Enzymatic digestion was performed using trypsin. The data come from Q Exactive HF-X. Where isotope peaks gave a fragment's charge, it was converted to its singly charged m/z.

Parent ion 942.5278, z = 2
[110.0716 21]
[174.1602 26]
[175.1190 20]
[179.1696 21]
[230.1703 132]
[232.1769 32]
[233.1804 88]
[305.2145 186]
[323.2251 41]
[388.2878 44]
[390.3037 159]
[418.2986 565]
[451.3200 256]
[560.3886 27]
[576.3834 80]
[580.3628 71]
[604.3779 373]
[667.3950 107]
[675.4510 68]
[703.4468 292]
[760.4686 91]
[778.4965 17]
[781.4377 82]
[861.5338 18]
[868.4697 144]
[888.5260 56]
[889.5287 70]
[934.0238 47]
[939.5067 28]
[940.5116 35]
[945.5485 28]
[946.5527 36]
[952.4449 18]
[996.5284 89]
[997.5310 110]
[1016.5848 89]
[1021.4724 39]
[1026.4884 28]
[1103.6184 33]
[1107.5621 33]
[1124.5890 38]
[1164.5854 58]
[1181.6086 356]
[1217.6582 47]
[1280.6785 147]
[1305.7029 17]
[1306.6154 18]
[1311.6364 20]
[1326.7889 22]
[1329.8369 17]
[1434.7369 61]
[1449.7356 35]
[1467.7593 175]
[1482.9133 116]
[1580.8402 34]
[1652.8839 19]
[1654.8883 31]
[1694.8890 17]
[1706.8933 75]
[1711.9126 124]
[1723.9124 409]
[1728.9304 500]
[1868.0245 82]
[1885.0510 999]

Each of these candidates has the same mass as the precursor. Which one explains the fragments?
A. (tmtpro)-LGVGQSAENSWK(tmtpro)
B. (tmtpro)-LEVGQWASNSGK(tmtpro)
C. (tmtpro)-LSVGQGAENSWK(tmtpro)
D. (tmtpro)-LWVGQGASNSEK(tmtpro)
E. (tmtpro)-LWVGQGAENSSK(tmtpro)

D, which is (tmtpro)-LWVGQGASNSEK(tmtpro). Series b and y, matched ions: 2 for A, 3 for B, 3 for C, 19 for D and 14 for E.

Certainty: 99%
Fragment annotation: 305.21 is cleaved tag, 390.30 is a1, 418.30 is b1, 451.32 is y1, 576.38 is a2, 580.36 is y2, 604.38 is b2, 667.40 is y3, 675.45 is a3, 703.45 is b3, 760.47 is b4, 781.44 is y4, 868.47 is y5, 888.53 is b5, 939.51 is y6, 945.55 is b6, 996.53 is y7, 997.53 is y7+i, 1016.58 is b7, 1103.62 is b8, 1107.56 is y8-17, 1124.59 is y8, 1164.59 is y9-17, 1181.61 is y9, 1217.66 is b9, 1280.68 is y10, 1449.74 is y11-17